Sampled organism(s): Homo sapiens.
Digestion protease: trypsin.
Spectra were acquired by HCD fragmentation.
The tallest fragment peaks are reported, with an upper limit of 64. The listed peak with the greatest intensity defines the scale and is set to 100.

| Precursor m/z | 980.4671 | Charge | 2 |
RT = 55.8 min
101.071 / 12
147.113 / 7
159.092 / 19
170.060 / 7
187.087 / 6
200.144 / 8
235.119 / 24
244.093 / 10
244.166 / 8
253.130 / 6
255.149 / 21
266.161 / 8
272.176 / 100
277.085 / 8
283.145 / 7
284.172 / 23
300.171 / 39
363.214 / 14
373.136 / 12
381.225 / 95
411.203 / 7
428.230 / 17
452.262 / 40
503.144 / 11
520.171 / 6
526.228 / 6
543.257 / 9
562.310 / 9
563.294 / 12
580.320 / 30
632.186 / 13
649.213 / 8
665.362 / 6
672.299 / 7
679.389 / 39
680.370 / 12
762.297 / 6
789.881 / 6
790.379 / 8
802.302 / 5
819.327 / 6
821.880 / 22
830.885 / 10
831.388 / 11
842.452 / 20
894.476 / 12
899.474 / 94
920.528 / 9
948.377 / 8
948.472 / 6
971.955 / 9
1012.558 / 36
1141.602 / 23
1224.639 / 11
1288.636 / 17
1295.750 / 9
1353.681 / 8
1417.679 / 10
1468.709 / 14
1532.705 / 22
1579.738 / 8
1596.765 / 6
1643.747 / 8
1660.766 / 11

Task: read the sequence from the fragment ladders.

Taking the precursor at m/z 980.4671 with its charge of 2+, we get a neutral mass of 1958.920 Da.

Stepping through the y ions from the C-terminus, beginning from water plus a proton (19.018):
y1 147.113: +128.095 = K
y2 284.172: +137.059 = H
y3 381.225: +97.053 = P
y4 452.262: +71.037 = A
y5 580.320: +128.058 = Q
y6 679.389: +99.069 = V
y7 842.452: +163.063 = Y
y8 899.474: +57.022 = G
y9 1012.558: +113.084 = L/I
y10 1141.602: +129.044 = E
y11 1288.636: +147.034 = M(+15.99)
y12 1417.679: +129.043 = E
y13 1532.705: +115.026 = D
y14 1660.766: +128.061 = Q
Last y ion to MH+: 299.16 = perhaps L/I + W (order unknown)

b ladder as read from the N-terminus, with a proton (1.007) as the base:
b2 300.171: +299.164 = perhaps L/I + W (order unknown)
b3 428.230: +128.059 = Q
b4 543.257: +115.027 = D
b5 672.299: +129.042 = E
b6 819.327: +147.028 = M(+15.99)
b7 948.377: +129.050 = E

These steps get as far as (299.164 Da)QDEM(+15.99)ELGYVQAPHK, leaving the gaps open. Leu and Ile weigh the same, so both are written L.

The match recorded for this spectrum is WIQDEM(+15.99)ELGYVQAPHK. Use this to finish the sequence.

The gap of 299.164 is WI, calculated 299.163.
Peptide mass: 1958.920 Da (calculated).

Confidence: confident
Labelled peaks:
147.113 → y1
284.172 → y2
381.225 → y3
452.262 → y4
580.320 → y5
679.389 → y6
842.452 → y7
899.474 → y8
1012.558 → y9
1141.602 → y10
1288.636 → y11
1417.679 → y12
1532.705 → y13
1660.766 → y14
830.885 → y14^2
300.171 → b2
428.230 → b3
543.257 → b4
672.299 → b5
819.327 → b6
948.377 → b7
266.161 → y2-18
363.214 → y3-18
563.294 → y5-17
1224.639 → y11-64
1353.681 → y12-64
1468.709 → y13-64
1596.765 → y14-64
1643.747 → y14-17
821.880 → y14-18^2
411.203 → b3-17
526.228 → b4-17
802.302 → b6-17
272.176 → a2
948.472 → prec-64^2
971.955 → prec-17^2
235.119 → int PH
244.093 → int QD
277.085 → int EM(+15.99)
373.136 → int QDE
520.171 → int QDEM(+15.99)
101.071 → immonium Q
159.092 → immonium W
831.388 → y14^2+i